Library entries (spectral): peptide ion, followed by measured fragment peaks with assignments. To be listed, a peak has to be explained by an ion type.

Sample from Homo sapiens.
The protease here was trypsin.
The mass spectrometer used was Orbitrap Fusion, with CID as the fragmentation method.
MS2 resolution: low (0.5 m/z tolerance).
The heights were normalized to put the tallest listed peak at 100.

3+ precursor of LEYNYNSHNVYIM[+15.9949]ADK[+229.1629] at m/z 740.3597
355.25 24 y4 2+
376.22 33 y1
411.81 37 y5 2+
491.35 87 y2
492.37 16 y2 M+1
493.40 36 y6 2+
562.41 89 y3
563.40 22 y3 M+1
617.81 13 b10 2+
691.38 17 y4-H2O
699.48 71 b11 2+
709.42 100 y4
710.43 39 y4 M+1
755.74 21 b12 2+
769.12 23 y11 2+
797.57 6 b6
822.47 41 y5
823.49 10 y5 M+1
829.62 88 b13 2+
850.74 18 y12 2+
865.12 74 b14 2+
907.71 21 y13 2+
922.64 23 b15 2+
985.56 14 y6
989.26 50 y14 2+
1234.58 27 b10
1235.57 20 b10 M+1
1397.66 28 b11
1398.68 16 b11 M+1
1510.67 10 b12
1511.72 9 b12 M+1
Match probability: 99%